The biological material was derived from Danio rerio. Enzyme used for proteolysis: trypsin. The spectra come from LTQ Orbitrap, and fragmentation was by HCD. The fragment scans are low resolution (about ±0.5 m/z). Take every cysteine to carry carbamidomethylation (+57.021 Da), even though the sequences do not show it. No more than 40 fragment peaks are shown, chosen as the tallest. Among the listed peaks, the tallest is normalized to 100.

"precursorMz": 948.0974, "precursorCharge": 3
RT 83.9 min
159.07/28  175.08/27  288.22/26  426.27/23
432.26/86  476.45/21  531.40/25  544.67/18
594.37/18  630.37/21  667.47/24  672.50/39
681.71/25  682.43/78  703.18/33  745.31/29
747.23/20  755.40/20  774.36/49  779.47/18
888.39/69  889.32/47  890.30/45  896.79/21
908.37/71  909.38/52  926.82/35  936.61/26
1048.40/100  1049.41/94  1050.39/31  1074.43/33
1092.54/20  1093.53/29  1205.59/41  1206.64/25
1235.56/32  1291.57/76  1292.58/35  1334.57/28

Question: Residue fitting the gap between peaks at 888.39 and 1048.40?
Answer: The two peaks differ by 160.01; this matches cysteine (C) with carbamidomethylation, residue mass 160.03.

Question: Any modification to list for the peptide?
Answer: Yes - oxidation on M14.

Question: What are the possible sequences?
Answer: {"KGELSDDYPSLQAM[Oxidation]GWCNNEVGSLR": "very strong"}

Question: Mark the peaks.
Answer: {"1048.40": "y9", "432.26": "y4", "1291.57": "y11", "908.37": "b8", "888.39": "y8", "909.38": "b8 iso1", "774.36": "y7", "889.32": "y8 iso1", "1205.59": "b11", "1292.58": "y11 iso1", "703.18": "b13++", "1074.43": "b10-H2O", "745.31": "b7", "1334.57": "b24++", "159.07": "imm(W)", "175.08": "y1", "288.22": "y2", "531.40": "y5", "1206.64": "b11 iso1", "667.47": "b12++", "630.37": "b6", "755.40": "y13++", "1092.54": "b10", "594.37": "b11-H2O++"}